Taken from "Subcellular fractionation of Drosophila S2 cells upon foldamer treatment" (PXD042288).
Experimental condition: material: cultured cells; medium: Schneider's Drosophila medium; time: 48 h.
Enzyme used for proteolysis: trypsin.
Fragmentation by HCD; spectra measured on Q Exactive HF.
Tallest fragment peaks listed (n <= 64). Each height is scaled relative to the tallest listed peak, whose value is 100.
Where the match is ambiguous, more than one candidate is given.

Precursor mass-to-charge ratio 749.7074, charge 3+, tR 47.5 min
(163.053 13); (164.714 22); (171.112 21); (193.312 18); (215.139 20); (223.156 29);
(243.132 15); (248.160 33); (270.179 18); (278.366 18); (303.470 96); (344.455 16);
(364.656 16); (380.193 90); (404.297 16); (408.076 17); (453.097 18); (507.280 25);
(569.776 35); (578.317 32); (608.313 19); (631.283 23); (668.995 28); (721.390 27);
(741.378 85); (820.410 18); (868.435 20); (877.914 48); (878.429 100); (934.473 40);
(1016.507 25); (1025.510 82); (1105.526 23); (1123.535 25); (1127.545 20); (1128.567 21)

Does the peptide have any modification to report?
No modification to report.

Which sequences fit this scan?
{"LEHLDINSNSVFHYAASTTK": "confident, 99%"}

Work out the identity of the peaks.
215.139 -> a2; 243.132 -> b2; 248.160 -> y2; 380.193 -> b3; 507.280 -> y5; 578.317 -> y6; 608.313 -> b5; 668.995 -> y18^3; 721.390 -> b6; 741.378 -> y7; 820.410 -> y15^2; 877.914 -> y16^2; 878.429 -> y8; 934.473 -> y17^2; 1025.510 -> y9; 1105.526 -> b10-18; 1123.535 -> b10